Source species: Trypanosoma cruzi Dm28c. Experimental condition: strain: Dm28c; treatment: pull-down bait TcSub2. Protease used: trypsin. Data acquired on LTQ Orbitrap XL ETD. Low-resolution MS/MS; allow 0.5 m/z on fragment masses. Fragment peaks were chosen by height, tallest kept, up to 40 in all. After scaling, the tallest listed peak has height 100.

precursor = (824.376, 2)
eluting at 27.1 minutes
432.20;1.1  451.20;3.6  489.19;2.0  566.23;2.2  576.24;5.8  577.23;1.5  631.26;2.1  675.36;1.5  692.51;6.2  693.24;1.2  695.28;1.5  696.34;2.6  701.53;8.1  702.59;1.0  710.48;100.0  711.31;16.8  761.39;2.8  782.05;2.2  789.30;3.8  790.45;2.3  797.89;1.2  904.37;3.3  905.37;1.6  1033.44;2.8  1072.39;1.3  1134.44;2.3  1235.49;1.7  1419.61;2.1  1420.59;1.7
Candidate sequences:
1. VEPSTTEDNVSGGGGGGK	confident, 99%
Molecular formula: C65H106N20O30
Matched intensity: 75%
Bond coverage: 8 of 17
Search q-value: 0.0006
Source protein: WW domain-containing protein (TCDM_04339, V5BQZ1)
Organism: Trypanosoma cruzi
Explained peaks: [(432.20, "y(6)"), (489.19, "y(7)"), (576.24, "y(8)"), (789.30, "y(10)"), (904.37, "y(11)"), (1033.44, "y(12)"), (1134.44, "y(13)"), (1419.61, "y(16)"), (710.48, "y(16)++"), (1072.39, "b(10)"), (701.53, "y(16)-H2O++"), (577.23, "y(8) M+1"), (790.45, "y(10) M+1"), (905.37, "y(11) M+1"), (1420.59, "y(16) M+1")]